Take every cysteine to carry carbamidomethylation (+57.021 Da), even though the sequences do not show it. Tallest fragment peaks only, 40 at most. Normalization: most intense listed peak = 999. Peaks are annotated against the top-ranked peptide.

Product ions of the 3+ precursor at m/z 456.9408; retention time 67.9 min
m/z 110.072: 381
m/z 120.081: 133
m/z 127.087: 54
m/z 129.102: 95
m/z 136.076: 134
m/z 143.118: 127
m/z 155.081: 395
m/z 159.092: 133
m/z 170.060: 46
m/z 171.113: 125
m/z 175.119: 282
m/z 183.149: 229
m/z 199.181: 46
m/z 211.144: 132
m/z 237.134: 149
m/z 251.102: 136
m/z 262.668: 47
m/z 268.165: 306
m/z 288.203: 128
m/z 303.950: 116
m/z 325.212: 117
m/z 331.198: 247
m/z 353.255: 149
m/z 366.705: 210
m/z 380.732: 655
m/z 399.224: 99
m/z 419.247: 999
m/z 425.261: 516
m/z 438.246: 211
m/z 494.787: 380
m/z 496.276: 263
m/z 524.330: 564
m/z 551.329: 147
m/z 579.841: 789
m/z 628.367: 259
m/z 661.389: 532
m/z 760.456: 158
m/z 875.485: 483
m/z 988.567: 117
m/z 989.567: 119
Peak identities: 110.072 Imm-H; 127.087 int PG-CO; 143.118 int GL-CO; 155.081 int PG; 171.113 int GL; 175.119 y1; 183.149 a2; 211.144 b2; 237.134 int VH; 262.668 y4++; 268.165 b3; 288.203 y2; 331.198 y5++; 380.732 y6++; 399.224 int GLID; 419.247 y11+++; 425.261 y3; 438.246 y7++; 494.787 y8++; 496.276 int PGLID; 524.330 y4; 551.329 y9++; 579.841 y10++; 628.367 y11++; 661.389 y5; 760.456 y6; 875.485 y7; 988.567 y8; 989.567 y8 iso1
Sequences that fit:
#1 LPGLIDVHVHLR, probability 0.99
Modifications: none; Precursor mass error: -2.3 ppm; Bonds covered: 11 of 11; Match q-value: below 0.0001; Neutral mass: 1367.801 Da; Order not fixed by the main ion series: none

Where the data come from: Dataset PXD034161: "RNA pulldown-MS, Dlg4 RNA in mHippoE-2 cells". This sample is of Mus musculus origin. Sample details: strain: mHippoE-2; material: hippocampal cell line lysate; extract: RNA pulldown, streptavidin-agarose, biotin elution. Peptides were produced with trypsin as the protease. MS/MS acquired on Q Exactive HF.